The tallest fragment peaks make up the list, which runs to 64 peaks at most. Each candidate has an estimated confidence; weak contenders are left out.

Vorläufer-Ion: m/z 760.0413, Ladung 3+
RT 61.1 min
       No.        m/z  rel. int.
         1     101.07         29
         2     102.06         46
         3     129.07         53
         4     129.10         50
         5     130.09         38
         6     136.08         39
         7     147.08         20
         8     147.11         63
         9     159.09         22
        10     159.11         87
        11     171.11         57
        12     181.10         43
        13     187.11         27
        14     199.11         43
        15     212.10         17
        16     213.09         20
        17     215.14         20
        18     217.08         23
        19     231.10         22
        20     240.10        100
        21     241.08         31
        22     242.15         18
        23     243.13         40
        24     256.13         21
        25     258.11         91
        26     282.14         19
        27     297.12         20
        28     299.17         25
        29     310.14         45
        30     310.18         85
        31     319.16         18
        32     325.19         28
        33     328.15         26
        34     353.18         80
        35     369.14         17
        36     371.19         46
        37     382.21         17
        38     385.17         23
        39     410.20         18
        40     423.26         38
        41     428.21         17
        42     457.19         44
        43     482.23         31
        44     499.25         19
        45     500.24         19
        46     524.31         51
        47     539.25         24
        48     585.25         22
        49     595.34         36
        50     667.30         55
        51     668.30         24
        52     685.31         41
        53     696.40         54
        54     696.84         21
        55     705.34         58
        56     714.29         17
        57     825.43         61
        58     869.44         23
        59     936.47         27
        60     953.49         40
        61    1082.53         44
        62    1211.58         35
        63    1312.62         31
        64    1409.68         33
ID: EQLEQGLAPTEEQETATLYK
Posterior probability: 99%
PTMs: none
Molecular formula: C98H156N24O38
Calculated mass: 2277.1012 Da
Share of listed intensity explained: 80%
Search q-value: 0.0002
From protein: Protein panoramix (Panx, Q9W2H9)
Species: Drosophila melanogaster
Measured neutral mass: 2277.102 Da
Peak identities: 101.07: immonium Q; 102.06: a1; 129.10: y1-H2O; 130.09: y1-NH3; 136.08: immonium Y; 147.08: y2-NH3²⁺; 147.11: y1; 171.11: int(GL); 181.10: int(PT-H2O); 199.11: int(PT); 213.09: int(TE-H2O); 215.14: int(TL); 231.10: int(TE); 240.10: b2-H2O; 241.08: b2-NH3; 242.15: int(QL); 243.13: int(LE); 258.11: b2; 299.17: int(QGL); 310.14: int(PTE-H2O); 310.18: y2; 328.15: int(PTE); 353.18: b3-H2O; 371.19: b3; 423.26: y3; 428.21: int(LEQG); 457.19: int(PTEE); 482.23: b4-H2O; 499.25: int(QLEQ); 500.24: b4; 524.31: y4; 585.25: int(PTEEQ); 595.34: y5; 667.30: b6-H2O; 685.31: b6; 696.40: y6; 705.34: y12²⁺; 714.29: int(PTEEQE); 825.43: y7; 869.44: b8; 936.47: y8-NH3; 953.49: y8; 1082.53: y9; 1211.58: y10; 1312.62: y11; 1409.68: y12

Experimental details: Derived from Drosophila melanogaster. Enzyme: trypsin. MS2 spectra: HCD, acquired on Q Exactive.